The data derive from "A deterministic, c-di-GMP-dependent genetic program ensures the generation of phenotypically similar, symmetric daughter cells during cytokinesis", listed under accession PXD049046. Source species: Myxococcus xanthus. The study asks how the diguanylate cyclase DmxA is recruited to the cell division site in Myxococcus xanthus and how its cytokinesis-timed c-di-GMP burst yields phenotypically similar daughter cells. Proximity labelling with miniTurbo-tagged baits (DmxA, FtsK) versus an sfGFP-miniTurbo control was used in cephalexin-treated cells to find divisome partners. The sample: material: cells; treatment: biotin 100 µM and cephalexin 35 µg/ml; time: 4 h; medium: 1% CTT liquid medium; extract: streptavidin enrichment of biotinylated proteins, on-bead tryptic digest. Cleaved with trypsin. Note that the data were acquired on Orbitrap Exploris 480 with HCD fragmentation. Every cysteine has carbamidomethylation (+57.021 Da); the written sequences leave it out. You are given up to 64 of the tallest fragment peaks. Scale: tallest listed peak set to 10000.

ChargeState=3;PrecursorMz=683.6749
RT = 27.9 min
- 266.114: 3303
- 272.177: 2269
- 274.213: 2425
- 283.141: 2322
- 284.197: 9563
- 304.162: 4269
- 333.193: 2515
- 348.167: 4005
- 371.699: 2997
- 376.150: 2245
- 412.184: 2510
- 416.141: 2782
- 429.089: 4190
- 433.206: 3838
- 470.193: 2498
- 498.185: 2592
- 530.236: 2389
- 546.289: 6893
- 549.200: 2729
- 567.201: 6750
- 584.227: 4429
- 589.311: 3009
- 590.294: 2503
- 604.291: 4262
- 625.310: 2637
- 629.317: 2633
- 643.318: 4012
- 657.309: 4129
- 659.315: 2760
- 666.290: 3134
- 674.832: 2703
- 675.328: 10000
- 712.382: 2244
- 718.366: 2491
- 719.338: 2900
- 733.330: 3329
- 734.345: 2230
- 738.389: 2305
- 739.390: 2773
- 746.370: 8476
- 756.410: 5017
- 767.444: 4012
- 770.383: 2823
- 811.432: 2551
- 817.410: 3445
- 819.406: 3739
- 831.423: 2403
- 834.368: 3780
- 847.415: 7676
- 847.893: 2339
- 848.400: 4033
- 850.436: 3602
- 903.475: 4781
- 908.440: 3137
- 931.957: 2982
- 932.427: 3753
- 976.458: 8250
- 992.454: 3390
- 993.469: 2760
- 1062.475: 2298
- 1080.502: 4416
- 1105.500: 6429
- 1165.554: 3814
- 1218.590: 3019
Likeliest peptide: ALVAPDYTLEETAELEER, probability 99%
Theoretical neutral mass: 2047.9950 Da
Bonds covered: 11 of 17
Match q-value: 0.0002
Protein: TIGR02270 family protein (MXAN_2095, Q1DAK0)
Order not shown by the fragments: A1-V3, P5-T8, E17-R18
Marked peaks: b3 (284.20) | y2 (304.16) | internal PDY (376.15) | y3 (433.21) | y4 (546.29) | y5 (675.33) | y12-NH3++ (733.33) | y6 (746.37) | b8 (831.42) | y7 (847.42) | y14++ (847.89) | y14++ iso1 (848.40) | y8 (976.46) | y9 (1105.50) | y10 (1218.59)